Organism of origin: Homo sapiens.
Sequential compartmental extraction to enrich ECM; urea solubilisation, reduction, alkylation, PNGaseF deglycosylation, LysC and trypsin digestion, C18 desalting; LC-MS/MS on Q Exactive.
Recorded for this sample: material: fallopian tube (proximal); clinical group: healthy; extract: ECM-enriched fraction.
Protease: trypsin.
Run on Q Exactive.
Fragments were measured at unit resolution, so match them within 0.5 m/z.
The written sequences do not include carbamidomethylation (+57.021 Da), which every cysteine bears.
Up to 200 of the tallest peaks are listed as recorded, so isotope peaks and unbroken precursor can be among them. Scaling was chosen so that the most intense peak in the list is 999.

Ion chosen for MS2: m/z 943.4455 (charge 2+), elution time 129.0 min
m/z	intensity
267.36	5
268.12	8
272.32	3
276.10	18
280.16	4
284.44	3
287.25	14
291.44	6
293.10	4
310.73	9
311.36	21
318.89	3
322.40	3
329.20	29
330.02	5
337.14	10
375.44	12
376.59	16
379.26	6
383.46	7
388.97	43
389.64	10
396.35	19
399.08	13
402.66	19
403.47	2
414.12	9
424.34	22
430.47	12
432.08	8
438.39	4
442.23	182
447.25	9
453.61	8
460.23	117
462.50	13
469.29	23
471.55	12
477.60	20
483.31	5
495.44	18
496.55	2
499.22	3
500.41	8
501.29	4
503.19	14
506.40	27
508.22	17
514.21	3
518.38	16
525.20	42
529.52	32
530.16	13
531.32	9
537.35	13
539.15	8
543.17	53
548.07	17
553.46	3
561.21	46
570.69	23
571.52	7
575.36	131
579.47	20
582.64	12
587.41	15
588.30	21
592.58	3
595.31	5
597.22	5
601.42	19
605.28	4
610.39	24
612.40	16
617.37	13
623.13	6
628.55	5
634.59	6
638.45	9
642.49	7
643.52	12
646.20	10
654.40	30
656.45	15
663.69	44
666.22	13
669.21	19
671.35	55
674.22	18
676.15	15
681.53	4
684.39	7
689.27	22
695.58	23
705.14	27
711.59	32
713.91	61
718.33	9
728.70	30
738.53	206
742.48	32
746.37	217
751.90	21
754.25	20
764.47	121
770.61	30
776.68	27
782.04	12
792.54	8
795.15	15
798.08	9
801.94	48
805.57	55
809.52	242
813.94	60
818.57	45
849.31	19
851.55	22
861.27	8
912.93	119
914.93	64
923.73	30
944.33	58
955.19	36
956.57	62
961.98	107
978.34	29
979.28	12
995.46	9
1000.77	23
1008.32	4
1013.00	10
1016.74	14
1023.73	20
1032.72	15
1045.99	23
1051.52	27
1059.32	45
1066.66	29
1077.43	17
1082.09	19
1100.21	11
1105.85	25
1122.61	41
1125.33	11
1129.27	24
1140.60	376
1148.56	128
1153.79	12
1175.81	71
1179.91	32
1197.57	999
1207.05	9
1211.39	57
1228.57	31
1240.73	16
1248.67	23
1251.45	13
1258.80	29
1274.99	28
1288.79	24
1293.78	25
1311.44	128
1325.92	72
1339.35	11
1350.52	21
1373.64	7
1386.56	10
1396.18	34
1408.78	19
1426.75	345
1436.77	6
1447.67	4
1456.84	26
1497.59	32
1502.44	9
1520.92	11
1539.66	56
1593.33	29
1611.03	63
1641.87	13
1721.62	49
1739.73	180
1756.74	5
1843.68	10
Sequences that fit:
#1 [Carbamyl]-DTSITQGPSFAYGELEK, probability 85%
#2 none of these, probability 15%
Modified residues: carbamylation on the N-terminus; Precursor error: +1.2 ppm; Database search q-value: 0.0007; Measured neutral mass: 1884.876 Da; Order not fixed by the main ion series: D1-T2, P8-S9, G13-E14, L15-E16
Annotation: 575.36: y5 | 738.53: y6 | 809.52: y7 | 956.57: y8 | 1140.60: y10 | 1197.57: y11 | 1426.75: y13 | 713.91: y13++ | 770.61: y14++ | 813.94: y15++ | 460.23: b4 | 561.21: b5 | 689.27: b6 | 746.37: b7 | 1148.56: b11 | 1311.44: b12 | 1497.59: b14 | 1739.73: b16 | 1122.61: y10-H2O | 329.20: b3-H2O | 442.23: b4-H2O | 543.17: b5-H2O | 671.35: b6-H2O | 1350.52: b13-H2O